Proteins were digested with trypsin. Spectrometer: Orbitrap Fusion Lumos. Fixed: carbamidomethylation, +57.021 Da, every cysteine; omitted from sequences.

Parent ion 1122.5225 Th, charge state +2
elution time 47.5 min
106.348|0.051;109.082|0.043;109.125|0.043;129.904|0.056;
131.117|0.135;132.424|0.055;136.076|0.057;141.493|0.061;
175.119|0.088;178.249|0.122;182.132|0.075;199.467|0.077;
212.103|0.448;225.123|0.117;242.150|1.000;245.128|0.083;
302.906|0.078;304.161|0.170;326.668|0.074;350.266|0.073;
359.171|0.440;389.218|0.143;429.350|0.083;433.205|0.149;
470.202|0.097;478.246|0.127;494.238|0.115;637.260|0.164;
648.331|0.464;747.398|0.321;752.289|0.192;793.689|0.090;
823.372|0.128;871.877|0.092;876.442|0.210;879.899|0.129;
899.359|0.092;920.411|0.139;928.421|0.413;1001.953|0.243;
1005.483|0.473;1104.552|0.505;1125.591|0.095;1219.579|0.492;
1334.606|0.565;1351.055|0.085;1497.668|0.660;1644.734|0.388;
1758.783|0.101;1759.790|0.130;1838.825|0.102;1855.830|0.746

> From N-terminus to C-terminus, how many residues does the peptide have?
Residue count: 18.

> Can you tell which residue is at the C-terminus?
That is arginine (R).

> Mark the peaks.
mz,ion
136.076,Imm-Y
175.119,y1
212.103,internal PN
225.123,b2-NH3
242.150,b2
245.128,internal FP
304.161,y2
359.171,internal FPN
389.218,b3
433.205,y3
637.260,internal PNFYD
648.331,y5
747.398,y6
752.289,internal PNFYDD
876.442,y7
879.899,y14 2+
928.421,y15 2+
1001.953,y16 2+
1005.483,y8
1104.552,y9
1219.579,y10
1334.606,y11
1644.734,y13
1758.783,y14
1759.790,y14 M+1
1855.830,y15

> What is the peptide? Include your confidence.
1) IQFPNFYDDVEEVSKEER	0.99

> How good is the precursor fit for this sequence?
-3.5 ppm, based on a calculated m/z of 1122.5264.

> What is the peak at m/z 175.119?
Peak m/z 175.119 -> y1: the last residue (R), charge 1+.

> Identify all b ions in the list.
b2 and b3.